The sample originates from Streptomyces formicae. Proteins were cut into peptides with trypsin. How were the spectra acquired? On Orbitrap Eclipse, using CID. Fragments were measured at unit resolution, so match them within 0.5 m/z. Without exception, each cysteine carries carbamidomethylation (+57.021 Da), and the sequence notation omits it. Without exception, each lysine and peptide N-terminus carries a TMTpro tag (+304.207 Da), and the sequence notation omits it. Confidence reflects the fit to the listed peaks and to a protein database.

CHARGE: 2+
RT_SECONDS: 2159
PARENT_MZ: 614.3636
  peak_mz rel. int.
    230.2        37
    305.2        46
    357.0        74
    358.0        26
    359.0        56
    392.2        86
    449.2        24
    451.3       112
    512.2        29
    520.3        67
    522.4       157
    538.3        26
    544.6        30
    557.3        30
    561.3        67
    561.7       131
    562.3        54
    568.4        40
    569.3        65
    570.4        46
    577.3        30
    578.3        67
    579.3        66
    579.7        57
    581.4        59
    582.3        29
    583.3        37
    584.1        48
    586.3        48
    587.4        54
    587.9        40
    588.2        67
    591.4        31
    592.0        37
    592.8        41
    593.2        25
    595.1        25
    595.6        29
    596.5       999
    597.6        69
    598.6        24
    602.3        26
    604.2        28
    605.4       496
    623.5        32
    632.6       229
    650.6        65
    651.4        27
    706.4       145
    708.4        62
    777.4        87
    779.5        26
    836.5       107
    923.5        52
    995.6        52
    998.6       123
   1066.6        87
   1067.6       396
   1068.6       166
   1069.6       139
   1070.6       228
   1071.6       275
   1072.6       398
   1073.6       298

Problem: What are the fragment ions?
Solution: {"b1": 392.2, "b2": 449.2, "y1": 451.3, "b3": 520.3, "y2": 522.4, "b4": 577.3, "p-H2O(2+)": 605.4, "y3": 651.4, "b5": 706.4, "y4": 708.4, "b6": 777.4, "y5": 779.5, "y6": 836.5}

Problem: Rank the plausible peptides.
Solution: SGAGEAK (very high, 99%)

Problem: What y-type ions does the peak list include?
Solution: y1, y2, y3, y4, y5 and y6.

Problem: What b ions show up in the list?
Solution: b1, b2, b3, b4, b5 and b6.

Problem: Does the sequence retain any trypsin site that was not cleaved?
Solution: None were missed.

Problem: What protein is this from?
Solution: dTDP-4-dehydrorhamnose 3,5-epimerase (KY5_0148c, A0A291Q0Z2), residues 66 to 72.